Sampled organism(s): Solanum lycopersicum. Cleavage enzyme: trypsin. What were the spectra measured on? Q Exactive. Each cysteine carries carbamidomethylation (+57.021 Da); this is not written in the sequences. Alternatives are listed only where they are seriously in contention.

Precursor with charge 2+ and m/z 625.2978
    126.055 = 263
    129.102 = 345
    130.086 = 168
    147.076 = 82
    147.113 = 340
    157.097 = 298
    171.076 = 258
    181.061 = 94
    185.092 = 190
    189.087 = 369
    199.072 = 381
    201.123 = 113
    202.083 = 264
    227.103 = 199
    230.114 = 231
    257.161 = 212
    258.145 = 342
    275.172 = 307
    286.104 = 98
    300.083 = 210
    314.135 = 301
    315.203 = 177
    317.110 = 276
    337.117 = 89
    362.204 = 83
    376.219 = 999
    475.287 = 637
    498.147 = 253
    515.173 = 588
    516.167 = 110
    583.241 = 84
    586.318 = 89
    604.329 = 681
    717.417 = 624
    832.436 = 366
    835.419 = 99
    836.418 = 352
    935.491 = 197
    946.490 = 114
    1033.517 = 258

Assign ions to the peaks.
147.113: y1
275.172: y2
376.219: y3
475.287: y4
604.329: y5
717.417: y6
832.436: y7
946.490: y8
1033.517: y9
129.102: y1-H2O
130.086: y1-NH3
257.161: y2-H2O
258.145: y2-NH3
586.318: y5-H2O
199.072: b2-H2O
286.104: b3-H2O
515.173: b5-H2O
189.087: a2
201.123: int(VT)
202.083: int(SN)
230.114: int(TQ)
317.110: int(SND)

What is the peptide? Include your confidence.
#1 ESSNDLEVTQK: very strong, 99%